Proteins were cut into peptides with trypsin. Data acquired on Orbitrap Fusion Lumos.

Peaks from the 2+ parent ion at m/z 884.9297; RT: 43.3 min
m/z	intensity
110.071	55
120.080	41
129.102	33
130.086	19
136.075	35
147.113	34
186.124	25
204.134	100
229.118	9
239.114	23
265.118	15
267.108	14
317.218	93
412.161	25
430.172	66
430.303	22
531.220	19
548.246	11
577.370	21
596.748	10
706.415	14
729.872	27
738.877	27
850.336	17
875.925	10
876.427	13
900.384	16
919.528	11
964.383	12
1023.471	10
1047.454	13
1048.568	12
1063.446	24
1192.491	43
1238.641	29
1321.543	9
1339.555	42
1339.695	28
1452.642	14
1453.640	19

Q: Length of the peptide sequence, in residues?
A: The peptide has 14 residues.

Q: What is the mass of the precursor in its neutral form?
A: 1767.845 Da, where the mass equals 2 times (m/z − 1.00728).

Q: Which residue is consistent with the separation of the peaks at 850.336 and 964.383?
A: The spacing comes out at 114.047. That corresponds to asparagine (N), residue mass 114.043.

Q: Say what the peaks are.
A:
mz,ion
110.071,H immonium
120.080,F immonium
129.102,y1-H2O
130.086,y1-NH3
136.075,Y immonium
147.113,y1
186.124,y2-H2O
204.134,y2
229.118,VE internal
239.114,HT internal
265.118,a2
267.108,EH internal
317.218,y3
412.161,b3-H2O
430.172,b3
430.303,y4
531.220,b4
577.370,y5
596.748,b9^2
706.415,y6
729.872,y12-H2O^2
738.877,y12^2
850.336,b6
875.925,precursor-H2O^2
876.427,precursor-H2O^2+i
919.528,y8
964.383,b7
1048.568,y9
1063.446,b8
1192.491,b9
1238.641,y10
1321.543,b10-H2O
1339.555,b10
1339.695,y11
1452.642,b11
1453.640,b11+i

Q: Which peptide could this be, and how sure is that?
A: YEHTW[+3.9949]ENVEFILGK
Match confidence: 0.90
Could also be: none

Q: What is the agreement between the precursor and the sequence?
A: By calculation the m/z is 884.9307, which means an error of -1.1 ppm.